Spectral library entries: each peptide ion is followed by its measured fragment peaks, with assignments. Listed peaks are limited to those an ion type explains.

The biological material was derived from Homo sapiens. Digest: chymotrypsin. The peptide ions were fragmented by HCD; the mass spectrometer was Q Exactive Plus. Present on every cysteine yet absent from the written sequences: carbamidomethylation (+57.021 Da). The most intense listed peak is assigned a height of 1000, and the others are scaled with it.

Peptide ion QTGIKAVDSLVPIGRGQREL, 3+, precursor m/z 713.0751
101.071 | 28 a1
132.102 | 22 y1
143.118 | 24 int GI-CO
171.112 | 17 int GI
202.118 | 15 a2
212.103 | 27 b2-H2O
230.113 | 43 b2
269.125 | 15 b3-H2O
287.135 | 33 b3
372.225 | 16 a4
382.209 | 29 b4-H2O
400.219 | 27 b4
504.783 | 28 y9-NH3++
513.298 | 28 y9++
636.707 | 21 y18+++
662.889 | 173 y12++
670.385 | 59 y19+++
707.071 | 457 parent-H2O+++
707.401 | 1000 parent-NH3+++
720.401 | 71 y13++
769.935 | 109 y14++
796.426 | 22 b8-NH3
805.454 | 251 y15++
869.501 | 190 y16++
926.044 | 18 y17++
954.555 | 96 y18++
1005.074 | 14 y19++
1008.559 | 46 y9-NH3
Probability correct: 0.99

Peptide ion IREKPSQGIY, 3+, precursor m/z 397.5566
101.071 | 62 imm. Q
102.055 | 63 imm. E
136.076 | 1000 imm. Y
182.081 | 712 y1
253.165 | 75 b2-NH3
270.191 | 39 b2
386.202 | 34 int SQGI
399.236 | 57 b3
439.746 | 100 b8-H2O++
440.232 | 67 b8-NH3++
448.751 | 114 b8++
496.284 | 58 b9-H2O++
496.772 | 126 b9-NH3++
505.291 | 57 b9++
527.339 | 73 b4
693.400 | 46 b6-H2O
896.492 | 83 b8
Probability correct: 0.99

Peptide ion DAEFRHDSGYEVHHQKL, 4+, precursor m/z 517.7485
102.055 | 141 imm. E
110.071 | 713 imm. H
120.081 | 66 imm. F
132.102 | 142 y1
136.076 | 244 imm. Y
159.076 | 1000 a2
187.071 | 345 b2
260.196 | 158 y2
263.161 | 64 y4++
266.123 | 136 int HQ
275.124 | 102 int HH
308.123 | 56 int SGY
316.114 | 92 b3
331.689 | 100 y5++
370.243 | 58 y3-H2O
371.229 | 79 y3-NH3
378.674 | 149 b6++
381.225 | 94 y6++
388.255 | 56 y3
394.219 | 88 int HQK
436.188 | 208 b7++
525.313 | 168 y4
556.263 | 163 int FRHD
584.952 | 168 y14+++
589.748 | 72 b10++
599.303 | 313 y10++
619.283 | 87 b5
627.970 | 206 y15+++
646.292 | 101 b16+++
651.650 | 57 y16+++
651.985 | 95 y16+++ M+1
654.267 | 163 b11++
662.375 | 142 y5
756.344 | 109 b6
Probability correct: 0.90